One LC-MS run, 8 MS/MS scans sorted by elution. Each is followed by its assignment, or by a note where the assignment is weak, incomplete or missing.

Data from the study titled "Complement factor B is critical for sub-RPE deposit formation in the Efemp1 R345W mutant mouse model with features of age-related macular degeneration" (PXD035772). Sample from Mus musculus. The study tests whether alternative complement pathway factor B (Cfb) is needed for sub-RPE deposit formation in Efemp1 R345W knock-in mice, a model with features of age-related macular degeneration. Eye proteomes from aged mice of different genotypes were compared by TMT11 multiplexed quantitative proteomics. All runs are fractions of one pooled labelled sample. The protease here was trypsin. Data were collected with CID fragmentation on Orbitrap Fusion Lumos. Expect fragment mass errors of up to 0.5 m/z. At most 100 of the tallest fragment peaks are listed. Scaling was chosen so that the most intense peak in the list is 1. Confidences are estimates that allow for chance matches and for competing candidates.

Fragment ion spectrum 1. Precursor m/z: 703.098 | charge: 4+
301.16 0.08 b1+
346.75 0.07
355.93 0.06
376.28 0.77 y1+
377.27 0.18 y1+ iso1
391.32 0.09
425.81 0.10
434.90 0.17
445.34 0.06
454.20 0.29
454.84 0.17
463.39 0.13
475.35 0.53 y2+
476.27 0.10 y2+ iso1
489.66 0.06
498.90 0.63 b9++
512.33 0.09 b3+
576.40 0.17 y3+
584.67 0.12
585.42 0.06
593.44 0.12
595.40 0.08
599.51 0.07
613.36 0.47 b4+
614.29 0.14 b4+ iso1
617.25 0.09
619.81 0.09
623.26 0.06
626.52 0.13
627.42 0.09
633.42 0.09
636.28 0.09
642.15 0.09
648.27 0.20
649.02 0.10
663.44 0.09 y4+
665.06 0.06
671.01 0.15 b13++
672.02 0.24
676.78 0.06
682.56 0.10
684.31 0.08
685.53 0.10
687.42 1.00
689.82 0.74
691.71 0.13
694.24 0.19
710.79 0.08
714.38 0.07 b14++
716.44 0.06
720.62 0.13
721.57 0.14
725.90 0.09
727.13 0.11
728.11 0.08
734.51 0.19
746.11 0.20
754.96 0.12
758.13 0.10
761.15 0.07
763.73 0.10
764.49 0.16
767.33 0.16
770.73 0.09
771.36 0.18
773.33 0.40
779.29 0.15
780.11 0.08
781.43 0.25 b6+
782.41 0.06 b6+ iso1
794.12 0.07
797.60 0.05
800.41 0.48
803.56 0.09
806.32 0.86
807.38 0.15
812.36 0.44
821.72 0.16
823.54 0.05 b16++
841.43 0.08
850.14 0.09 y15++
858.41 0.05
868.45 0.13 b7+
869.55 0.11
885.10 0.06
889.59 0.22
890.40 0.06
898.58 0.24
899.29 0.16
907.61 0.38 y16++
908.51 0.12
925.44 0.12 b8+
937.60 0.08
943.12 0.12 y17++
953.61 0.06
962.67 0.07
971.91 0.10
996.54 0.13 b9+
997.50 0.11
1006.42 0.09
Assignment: [TMT6plex]-APNTPASGAN[Deamidated]GDGSMSQTQSGSTVK[TMT6plex]
Confidence: 98%
Not ruled out: none found
Modifications: a TMT 6/10/11-plex tag on the N-terminus, deamidation on N10 and a TMT 6/10/11-plex tag on K25
Cleavages seen: 15 of 24
Taxon: Achromobacter lyticus
Measured neutral mass: 2808.363 Da

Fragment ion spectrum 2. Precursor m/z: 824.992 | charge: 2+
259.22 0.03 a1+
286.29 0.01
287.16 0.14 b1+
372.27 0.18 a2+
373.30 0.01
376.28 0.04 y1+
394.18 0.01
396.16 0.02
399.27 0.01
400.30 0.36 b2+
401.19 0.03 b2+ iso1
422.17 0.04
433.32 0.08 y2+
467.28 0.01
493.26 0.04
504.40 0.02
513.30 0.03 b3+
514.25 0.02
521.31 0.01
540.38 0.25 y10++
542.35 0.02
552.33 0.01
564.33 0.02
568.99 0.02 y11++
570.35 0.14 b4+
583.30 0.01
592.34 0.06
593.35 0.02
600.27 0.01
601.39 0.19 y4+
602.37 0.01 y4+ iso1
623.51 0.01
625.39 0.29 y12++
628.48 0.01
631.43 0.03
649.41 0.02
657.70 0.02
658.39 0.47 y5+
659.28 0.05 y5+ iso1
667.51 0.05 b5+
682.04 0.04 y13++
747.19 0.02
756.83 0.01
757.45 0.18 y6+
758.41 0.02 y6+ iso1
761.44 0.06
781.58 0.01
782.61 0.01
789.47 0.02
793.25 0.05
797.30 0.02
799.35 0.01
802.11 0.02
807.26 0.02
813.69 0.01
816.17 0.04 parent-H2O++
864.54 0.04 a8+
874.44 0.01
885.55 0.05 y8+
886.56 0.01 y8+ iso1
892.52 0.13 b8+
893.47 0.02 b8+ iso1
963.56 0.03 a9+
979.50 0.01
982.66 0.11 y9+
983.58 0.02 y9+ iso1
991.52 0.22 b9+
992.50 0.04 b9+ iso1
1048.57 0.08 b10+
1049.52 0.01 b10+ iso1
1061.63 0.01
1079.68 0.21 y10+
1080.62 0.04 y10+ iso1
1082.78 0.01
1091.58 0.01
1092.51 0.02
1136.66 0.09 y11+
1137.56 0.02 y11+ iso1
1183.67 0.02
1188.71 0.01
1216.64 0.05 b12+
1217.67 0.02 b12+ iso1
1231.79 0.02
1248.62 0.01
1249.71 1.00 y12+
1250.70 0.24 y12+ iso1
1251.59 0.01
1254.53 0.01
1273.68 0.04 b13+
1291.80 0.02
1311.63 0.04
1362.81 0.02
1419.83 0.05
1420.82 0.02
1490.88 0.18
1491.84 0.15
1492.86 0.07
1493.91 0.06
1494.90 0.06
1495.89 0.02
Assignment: [TMT6plex]-GLP[Oxidation]GPPGAVGPAGK[TMT6plex]
Confidence: 90%
Not ruled out: none found
Modifications: a TMT 6/10/11-plex tag on the N-terminus, oxidation on P3 and a TMT 6/10/11-plex tag on K14
Cleavages seen: 11 of 13
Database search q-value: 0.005
Taxon: Mus musculus
Measured neutral mass: 1647.969 Da

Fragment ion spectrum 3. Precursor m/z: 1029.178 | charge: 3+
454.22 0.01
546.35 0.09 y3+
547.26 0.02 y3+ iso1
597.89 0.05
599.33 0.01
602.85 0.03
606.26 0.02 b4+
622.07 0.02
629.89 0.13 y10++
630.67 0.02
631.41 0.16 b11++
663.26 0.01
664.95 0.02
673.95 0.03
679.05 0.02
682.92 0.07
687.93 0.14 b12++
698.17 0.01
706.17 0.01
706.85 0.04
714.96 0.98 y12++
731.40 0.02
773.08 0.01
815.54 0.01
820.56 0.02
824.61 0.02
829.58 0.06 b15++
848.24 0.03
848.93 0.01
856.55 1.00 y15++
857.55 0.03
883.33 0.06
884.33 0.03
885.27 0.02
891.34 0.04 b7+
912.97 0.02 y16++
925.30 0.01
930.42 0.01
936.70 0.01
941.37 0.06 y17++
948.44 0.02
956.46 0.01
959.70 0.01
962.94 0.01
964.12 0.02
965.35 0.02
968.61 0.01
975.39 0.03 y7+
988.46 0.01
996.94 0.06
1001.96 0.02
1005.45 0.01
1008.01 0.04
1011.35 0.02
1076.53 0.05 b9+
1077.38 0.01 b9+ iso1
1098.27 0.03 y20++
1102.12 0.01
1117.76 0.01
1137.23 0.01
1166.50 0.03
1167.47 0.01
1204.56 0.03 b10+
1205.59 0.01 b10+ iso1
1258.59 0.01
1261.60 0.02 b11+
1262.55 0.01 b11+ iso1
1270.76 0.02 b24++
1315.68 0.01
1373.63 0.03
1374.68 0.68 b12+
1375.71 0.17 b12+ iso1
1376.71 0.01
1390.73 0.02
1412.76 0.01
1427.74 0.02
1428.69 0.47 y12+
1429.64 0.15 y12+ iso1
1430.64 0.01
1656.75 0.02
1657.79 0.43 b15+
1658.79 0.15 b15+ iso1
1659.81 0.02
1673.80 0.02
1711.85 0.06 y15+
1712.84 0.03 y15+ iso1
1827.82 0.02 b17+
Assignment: [TMT6plex]-M[Oxidation]GATGPMGQQGIP[Oxidation]GIP[Oxidation]GP[Oxidation]P[Oxidation]GPM[Oxidation]GQP[Oxidation]GK[TMT6plex]
Confidence: 35%
Not ruled out: [TMT6plex]-M[Oxidation]GATGPMGQQGIP[Oxidation]GIP[Oxidation]GPP[Oxidation]GP[Oxidation]M[Oxidation]GQP[Oxidation]GK[TMT6plex] (confidence 25%); [TMT6plex]-M[Oxidation]GATGPMGQQGIP[Oxidation]GIP[Oxidation]GP[Oxidation]P[Oxidation]GP[Oxidation]MGQP[Oxidation]GK[TMT6plex] (confidence 10%)
Measured neutral mass: 3084.512 Da

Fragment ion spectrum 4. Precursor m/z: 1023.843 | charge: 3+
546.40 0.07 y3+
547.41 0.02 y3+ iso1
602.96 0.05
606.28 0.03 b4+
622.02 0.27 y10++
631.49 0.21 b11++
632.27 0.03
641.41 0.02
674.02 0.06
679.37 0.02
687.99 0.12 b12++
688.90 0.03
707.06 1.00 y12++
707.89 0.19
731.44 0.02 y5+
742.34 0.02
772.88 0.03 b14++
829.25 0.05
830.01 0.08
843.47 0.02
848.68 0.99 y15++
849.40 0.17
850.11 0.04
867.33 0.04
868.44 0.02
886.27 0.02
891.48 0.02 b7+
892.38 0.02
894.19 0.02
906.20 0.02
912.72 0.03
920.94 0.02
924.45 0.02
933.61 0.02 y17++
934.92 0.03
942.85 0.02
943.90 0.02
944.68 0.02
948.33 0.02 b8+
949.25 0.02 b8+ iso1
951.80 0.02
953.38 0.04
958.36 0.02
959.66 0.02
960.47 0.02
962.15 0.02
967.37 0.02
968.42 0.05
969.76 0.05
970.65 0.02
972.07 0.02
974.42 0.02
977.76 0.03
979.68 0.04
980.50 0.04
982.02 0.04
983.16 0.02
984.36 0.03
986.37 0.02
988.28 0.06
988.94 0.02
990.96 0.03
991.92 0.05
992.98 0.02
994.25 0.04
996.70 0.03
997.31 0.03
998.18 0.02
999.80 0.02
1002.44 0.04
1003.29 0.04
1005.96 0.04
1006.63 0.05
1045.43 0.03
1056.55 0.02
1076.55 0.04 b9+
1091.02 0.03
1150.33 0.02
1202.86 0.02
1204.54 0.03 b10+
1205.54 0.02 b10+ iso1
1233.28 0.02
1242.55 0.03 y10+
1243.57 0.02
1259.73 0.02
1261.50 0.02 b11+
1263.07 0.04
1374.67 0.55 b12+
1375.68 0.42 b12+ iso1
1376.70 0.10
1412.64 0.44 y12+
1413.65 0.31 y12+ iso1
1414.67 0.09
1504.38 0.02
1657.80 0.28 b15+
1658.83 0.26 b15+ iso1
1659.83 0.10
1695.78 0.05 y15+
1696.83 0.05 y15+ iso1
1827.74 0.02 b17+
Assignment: [TMT6plex]-M[Oxidation]GATGPMGQQGIP[Oxidation]GIP[Oxidation]GP[Oxidation]P[Oxidation]GPMGQP[Oxidation]GK[TMT6plex]
Confidence: 50%
Not ruled out: [TMT6plex]-M[Oxidation]GATGPMGQQGIP[Oxidation]GIP[Oxidation]GPP[Oxidation]GPM[Oxidation]GQP[Oxidation]GK[TMT6plex] (confidence 10%)
Measured neutral mass: 3068.507 Da

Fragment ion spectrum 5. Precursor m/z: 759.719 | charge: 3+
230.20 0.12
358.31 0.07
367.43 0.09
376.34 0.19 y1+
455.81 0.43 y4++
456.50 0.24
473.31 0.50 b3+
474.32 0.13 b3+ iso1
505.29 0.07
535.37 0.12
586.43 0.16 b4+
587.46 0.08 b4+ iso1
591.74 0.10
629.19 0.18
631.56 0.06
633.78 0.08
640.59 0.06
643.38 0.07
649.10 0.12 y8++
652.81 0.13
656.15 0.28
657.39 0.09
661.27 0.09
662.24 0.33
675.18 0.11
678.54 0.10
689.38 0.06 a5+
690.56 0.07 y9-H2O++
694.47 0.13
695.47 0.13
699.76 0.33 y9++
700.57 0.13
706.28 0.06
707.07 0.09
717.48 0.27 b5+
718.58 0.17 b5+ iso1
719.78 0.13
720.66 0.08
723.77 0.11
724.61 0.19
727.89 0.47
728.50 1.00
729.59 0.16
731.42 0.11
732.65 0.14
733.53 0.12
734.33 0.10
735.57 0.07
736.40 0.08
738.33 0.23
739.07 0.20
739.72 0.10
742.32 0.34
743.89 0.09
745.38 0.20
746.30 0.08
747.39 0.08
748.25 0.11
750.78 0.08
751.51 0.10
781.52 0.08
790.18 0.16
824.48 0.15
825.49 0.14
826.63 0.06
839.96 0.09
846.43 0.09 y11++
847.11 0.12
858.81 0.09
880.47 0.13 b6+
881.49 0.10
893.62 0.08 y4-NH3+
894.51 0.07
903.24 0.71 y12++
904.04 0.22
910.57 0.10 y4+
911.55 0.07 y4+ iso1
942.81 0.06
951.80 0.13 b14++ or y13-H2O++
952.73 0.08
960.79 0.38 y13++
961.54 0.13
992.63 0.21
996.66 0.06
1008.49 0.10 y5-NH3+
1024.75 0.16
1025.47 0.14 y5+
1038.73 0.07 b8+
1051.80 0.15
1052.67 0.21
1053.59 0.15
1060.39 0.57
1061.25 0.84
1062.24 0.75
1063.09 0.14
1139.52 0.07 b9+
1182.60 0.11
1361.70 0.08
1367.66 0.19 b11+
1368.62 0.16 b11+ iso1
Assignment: [TMT6plex]-GADIMYTGTLDC[Carbamidomethyl]W[Dioxidation]RK[TMT6plex]
Confidence: 90%
Not ruled out: none found
Modifications: a TMT 6/10/11-plex tag on the N-terminus, carbamidomethylation on C12, dioxidation on W13 and a TMT 6/10/11-plex tag on K15
Cleavages seen: 11 of 14
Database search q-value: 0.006
Taxon: Mus musculus
Measured neutral mass: 2276.135 Da

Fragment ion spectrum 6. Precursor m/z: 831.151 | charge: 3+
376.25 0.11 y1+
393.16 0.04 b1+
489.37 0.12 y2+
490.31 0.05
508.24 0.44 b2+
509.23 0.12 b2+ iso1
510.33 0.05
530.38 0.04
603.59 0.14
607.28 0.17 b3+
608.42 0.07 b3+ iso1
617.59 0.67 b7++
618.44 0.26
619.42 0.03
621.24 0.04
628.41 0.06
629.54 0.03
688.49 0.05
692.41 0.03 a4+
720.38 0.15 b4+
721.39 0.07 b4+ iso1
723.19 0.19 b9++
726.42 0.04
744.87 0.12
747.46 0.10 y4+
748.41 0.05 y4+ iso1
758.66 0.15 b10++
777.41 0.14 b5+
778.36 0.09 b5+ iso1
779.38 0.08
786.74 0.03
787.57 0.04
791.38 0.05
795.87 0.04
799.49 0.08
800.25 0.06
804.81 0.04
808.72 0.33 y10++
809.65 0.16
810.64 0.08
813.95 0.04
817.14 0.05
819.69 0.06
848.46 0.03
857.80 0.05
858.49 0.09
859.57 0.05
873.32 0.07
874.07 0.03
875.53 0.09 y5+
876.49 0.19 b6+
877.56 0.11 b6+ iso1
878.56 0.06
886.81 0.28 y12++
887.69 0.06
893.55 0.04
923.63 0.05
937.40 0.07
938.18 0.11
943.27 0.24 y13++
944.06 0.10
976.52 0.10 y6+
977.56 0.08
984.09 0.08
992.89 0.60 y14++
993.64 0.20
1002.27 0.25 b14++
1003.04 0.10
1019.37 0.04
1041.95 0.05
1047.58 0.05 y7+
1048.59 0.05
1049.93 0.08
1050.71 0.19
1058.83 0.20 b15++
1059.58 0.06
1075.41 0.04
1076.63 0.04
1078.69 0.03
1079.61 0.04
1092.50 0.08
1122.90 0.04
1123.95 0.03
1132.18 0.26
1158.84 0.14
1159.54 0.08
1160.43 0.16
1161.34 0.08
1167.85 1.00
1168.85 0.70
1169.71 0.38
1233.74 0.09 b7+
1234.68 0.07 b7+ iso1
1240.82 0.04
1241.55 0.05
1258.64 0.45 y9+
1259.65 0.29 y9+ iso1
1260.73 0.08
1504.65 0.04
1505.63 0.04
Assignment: [TMT6plex]-YDVLGVK[TMT6plex]PNATQEELK[TMT6plex]
Confidence: 99%
Not ruled out: none found
Modifications: a TMT 6/10/11-plex tag on the N-terminus, a TMT 6/10/11-plex tag on K7 and a TMT 6/10/11-plex tag on K16
Cleavages seen: 13 of 15
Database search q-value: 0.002
Taxon: Mus musculus
Measured neutral mass: 2490.431 Da

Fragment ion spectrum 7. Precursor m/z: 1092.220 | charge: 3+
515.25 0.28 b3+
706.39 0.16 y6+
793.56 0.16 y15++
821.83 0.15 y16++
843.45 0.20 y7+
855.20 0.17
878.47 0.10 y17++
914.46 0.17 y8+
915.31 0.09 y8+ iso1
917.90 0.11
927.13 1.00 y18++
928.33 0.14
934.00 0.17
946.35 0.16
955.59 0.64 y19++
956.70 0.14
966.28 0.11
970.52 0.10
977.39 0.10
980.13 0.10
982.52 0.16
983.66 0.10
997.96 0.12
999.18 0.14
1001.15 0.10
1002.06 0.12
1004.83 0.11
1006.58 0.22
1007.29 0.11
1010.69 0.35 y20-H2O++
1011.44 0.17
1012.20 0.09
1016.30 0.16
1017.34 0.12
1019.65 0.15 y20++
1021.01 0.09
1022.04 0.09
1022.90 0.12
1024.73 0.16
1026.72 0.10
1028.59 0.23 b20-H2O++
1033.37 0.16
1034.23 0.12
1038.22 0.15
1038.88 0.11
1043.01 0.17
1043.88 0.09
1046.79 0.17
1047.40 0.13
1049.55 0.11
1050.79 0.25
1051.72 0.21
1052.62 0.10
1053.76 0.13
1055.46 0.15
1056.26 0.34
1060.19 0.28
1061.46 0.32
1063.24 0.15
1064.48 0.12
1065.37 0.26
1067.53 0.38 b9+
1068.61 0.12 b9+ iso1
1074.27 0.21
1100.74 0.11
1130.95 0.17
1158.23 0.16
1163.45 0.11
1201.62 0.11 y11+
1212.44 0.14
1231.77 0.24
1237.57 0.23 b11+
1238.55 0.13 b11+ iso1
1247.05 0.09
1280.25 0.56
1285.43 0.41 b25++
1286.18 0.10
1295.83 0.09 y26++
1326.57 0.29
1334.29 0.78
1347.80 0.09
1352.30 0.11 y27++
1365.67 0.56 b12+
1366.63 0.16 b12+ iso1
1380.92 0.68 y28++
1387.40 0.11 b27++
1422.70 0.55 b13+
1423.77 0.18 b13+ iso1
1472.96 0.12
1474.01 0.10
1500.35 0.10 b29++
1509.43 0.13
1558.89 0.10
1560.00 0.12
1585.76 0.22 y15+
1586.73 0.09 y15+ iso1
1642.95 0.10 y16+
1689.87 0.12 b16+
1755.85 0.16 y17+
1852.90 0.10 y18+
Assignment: [TMT6plex]-GLDGP[Oxidation]P[Oxidation]GPDGLQGPP[Oxidation]GP[Oxidation]P[Oxidation]GTTSVAHGFLITR
Confidence: 50%
Not ruled out: [TMT6plex]-GLDGPP[Oxidation]GP[Oxidation]DGLQGPP[Oxidation]GP[Oxidation]P[Oxidation]GTTSVAHGFLITR (confidence 20%)
Measured neutral mass: 3273.638 Da

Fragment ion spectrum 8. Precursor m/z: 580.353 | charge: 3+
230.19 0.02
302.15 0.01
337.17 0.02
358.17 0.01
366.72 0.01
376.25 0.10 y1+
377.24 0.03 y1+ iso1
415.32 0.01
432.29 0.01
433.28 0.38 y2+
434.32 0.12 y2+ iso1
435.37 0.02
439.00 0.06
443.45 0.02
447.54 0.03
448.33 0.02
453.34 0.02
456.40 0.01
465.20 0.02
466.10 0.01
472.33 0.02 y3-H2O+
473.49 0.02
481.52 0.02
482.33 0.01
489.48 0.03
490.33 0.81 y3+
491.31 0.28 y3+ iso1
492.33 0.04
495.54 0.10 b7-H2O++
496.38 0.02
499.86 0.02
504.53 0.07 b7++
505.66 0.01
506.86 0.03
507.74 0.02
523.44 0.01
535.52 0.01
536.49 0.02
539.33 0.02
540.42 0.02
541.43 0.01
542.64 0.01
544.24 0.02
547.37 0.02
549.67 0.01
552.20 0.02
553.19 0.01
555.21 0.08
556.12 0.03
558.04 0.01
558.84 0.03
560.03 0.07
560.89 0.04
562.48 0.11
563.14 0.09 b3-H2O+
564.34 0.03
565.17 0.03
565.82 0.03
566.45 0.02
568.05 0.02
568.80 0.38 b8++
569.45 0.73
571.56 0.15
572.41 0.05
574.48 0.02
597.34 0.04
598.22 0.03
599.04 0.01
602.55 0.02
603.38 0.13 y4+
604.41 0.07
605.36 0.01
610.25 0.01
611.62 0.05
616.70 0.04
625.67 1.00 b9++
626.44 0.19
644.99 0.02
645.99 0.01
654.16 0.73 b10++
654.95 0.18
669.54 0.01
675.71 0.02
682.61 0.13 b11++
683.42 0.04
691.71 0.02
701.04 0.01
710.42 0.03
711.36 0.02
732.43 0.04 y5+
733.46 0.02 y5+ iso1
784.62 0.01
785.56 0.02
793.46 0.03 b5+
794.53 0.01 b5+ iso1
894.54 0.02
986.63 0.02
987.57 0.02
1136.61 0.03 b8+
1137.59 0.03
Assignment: [TMT6plex]-HLTP[Oxidation]VTLELGGK[TMT6plex]
Confidence: 60%
Not ruled out: [TMT6plex]-H[Oxidation]LTPVTLELGGK[TMT6plex] (confidence 15%)
Measured neutral mass: 1738.037 Da